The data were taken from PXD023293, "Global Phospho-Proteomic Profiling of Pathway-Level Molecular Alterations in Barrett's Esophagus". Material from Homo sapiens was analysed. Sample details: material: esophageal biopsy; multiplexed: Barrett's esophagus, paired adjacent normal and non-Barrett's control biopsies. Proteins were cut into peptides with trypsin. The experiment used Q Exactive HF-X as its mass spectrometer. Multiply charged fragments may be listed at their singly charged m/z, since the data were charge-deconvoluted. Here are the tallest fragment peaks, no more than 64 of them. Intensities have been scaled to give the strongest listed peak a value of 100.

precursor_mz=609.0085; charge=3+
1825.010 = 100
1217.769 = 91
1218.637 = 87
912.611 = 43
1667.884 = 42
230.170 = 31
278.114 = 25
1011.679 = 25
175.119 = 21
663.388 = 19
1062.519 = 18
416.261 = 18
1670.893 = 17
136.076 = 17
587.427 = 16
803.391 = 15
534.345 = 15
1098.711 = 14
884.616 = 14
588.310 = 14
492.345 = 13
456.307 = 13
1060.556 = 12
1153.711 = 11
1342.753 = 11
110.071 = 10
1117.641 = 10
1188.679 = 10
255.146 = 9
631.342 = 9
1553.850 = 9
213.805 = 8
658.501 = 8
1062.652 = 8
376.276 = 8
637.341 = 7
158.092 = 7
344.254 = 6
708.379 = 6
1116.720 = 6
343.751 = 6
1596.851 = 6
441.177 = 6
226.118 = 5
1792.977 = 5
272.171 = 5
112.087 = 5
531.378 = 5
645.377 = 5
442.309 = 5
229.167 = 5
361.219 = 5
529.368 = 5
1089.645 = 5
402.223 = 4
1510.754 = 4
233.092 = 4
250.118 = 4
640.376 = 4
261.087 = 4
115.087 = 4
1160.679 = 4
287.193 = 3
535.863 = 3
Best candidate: [TMT6plex]-GWTGK[TMT6plex]EAPGPNPR
How sure: very likely, 90%
Chemical formula: C76[13C]8H131N21[15N]2O22; Precursor mass error: -0.6 ppm; Source protein: MTOR-associated protein MEAK7 (MEAK7, Q6P9B6); Location: 149-161; Protein's organism: Homo sapiens; Neutral mass: 1824.004 Da; Residues whose order the peaks leave open: W2-G4, K5-E6, P8-G9, P10-N11
Assigned peaks: 1825.010 precursor, 230.170 intact tag, 175.119 y1, 1342.753 b9, 1117.641 b6, 1188.679 b7, 255.146 y2-NH3, 631.342 b4, 1553.850 b11, 637.341 y6, 158.092 y1-NH3, 708.379 y7, 272.171 y2, 112.087 Imm-R-NH3, 1089.645 a6, 1160.679 a7, 287.193 b1